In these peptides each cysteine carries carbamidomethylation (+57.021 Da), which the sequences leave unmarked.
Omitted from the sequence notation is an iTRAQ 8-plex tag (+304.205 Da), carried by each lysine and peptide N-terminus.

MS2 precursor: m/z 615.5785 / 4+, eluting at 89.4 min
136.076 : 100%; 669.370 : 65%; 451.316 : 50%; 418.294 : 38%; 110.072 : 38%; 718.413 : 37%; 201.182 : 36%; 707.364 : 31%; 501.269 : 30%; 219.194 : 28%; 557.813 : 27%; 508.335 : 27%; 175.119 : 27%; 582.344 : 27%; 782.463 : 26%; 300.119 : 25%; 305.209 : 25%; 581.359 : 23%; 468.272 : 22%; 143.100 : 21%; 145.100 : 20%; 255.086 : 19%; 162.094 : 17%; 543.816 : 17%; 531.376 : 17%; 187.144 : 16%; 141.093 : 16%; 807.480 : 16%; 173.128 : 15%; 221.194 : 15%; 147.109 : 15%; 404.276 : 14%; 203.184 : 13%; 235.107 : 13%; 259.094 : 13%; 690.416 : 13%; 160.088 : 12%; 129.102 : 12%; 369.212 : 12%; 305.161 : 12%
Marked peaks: 175.119 y1 | 582.344 y4 | 669.370 y5 | 782.463 y6 | 468.272 b1 | 581.359 b2 | 718.413 b3 | 501.269 b6(2+) | 557.813 b7(2+) | 707.364 b10(2+) | 305.161 y2-17 | 690.416 a3 | 235.107 internal SF | 300.119 internal PSD | 110.072 imm H | 136.076 imm Y
Candidates:
#1 YLHPEGLPSDYTISFLFR [confident]
Mods: only the fixed ones
Elemental formula: C110[13C]7H171N26[15N]O31
Monoisotopic mass: 2458.2840 Da
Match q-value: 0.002
Protein match: Collagen alpha-1(XIV) chain (COL14A1, Q05707)
Position in protein: 1276-1293
Measured neutral mass: 2458.285 Da
Stretches of unproven order: P4-G6, P8-D10, Y11-T12, F15-F17

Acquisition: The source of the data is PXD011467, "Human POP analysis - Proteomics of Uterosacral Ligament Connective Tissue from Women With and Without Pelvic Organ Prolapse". The sample originates from Homo sapiens. Experimental condition: material: uterosacral ligament connective tissue. Protein digestion was performed with trypsin. For these measurements the instrument was Q Exactive.